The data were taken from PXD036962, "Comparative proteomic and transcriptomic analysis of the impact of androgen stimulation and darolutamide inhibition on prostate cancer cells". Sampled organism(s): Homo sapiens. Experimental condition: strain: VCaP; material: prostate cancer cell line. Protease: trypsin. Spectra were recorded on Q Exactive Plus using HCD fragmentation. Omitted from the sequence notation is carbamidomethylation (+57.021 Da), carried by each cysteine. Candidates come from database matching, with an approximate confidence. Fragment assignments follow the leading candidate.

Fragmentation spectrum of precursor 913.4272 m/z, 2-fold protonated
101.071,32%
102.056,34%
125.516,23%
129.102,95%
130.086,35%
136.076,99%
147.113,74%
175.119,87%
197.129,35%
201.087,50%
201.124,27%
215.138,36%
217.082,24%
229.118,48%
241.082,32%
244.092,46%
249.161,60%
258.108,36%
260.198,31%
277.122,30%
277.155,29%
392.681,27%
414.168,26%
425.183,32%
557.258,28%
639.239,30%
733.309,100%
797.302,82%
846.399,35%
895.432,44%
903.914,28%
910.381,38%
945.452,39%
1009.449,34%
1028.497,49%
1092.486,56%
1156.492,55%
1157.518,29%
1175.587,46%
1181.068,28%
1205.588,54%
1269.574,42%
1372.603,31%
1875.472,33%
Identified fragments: 175.12 y1+ | 639.24 y5+ | 797.30 y7+ | 910.38 y8+ | 1009.45 y9+ | 1156.49 y10+ | 1269.57 y11+ | 201.09 b2+ | 557.26 b5+ | 733.31 y7-CH4SO+ | 102.06 E immonium
Matches: {"AEENLLM[+15.9949]VLGTDM[+15.9949]SDR": "90%"}
PTMs: oxidation on M7 and oxidation on M13; Bonds covered: 8 of 15; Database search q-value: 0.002; Organism: Homo sapiens; Precursor neutral mass: 1824.840 Da; Residues whose order the peaks leave open: A1-E2, E3-L5, G10-T11, D12-D15